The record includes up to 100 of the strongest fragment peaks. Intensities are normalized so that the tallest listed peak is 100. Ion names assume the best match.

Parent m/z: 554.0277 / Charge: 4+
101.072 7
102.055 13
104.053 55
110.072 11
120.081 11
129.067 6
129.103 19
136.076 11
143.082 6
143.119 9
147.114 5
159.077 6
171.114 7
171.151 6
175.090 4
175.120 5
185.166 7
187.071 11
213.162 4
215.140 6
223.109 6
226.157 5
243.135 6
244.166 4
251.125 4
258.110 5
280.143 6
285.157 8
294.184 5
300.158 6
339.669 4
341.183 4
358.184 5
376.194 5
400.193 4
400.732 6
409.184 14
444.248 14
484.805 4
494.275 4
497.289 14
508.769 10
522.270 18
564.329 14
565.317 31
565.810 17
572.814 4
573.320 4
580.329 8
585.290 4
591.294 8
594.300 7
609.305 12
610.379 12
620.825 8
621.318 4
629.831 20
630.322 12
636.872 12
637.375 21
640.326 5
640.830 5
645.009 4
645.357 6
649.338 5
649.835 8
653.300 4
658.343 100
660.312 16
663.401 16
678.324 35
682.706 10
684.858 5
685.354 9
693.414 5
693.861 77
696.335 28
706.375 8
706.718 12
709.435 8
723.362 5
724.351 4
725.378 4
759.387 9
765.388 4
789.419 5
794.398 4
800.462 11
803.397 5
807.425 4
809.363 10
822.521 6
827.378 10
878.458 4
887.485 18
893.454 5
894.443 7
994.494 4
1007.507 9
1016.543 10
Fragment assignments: 147.114 y1, 294.184 y2, 564.329 y4, 663.401 y5, 800.462 y6, 400.732 y6++, 887.485 y7, 444.248 y7++, 1016.543 y8, 508.769 y8++, 565.317 y9++, 629.831 y10++, 658.343 y11++, 693.861 y12++, 759.387 y13++, 143.082 b2, 280.143 b3, 409.184 b4, 522.270 b5, 609.305 b6, 696.335 b7, 827.378 b8, 129.103 y1-H2O, 620.825 y10-H2O++, 621.318 y10-NH3++, 649.338 y11-H2O++, 649.835 y11-NH3++, 684.858 y12-H2O++, 685.354 y12-NH3++, 794.398 y14-NH3++, 894.443 y16-NH3++, 591.294 b6-H2O, 678.324 b7-H2O, 339.669 b7-H2O++, 809.363 b8-H2O, 494.275 a5, 101.072 internal-AG-CO, 129.067 internal-AG, 159.077 internal-GE-CO, 187.071 internal-GE, 215.140 internal-EL-CO, 243.135 internal-EL, 258.110 internal-AGE, 300.158 internal-GEL, 102.055 E immonium, 104.053 M immonium, 110.072 H immonium, 120.081 F immonium
Top hit: AAHELSSMAGELESHVNRFK
Reliability: 99%
Close rivals: none close
Modifications: none; Molecular formula: C94H149N29O31S; Calculated monoisotopic mass: 2212.0695 Da; Mass error: +5.5 ppm; Share of listed intensity explained: 67%; Bond coverage: 17 of 19; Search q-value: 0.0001; Protein match: Methyl-accepting chemotaxis protein (SAMN02745219_00141, A0A1M6AH07); Neutral mass: 2212.082 Da; Residues whose order the peaks leave open: N17-R18

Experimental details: Material from Desulfofundulus sp. TPOSR was analysed. Experimental condition: strain: TPOSR (DSM 110707); genome: GCF_011393055.1; material: cells; treatment: lactate (20 mM) as electron donor; time: mid-exponential phase. Digestion was done with trypsin. Instrument: Orbitrap Exploris 480; fragmentation: HCD.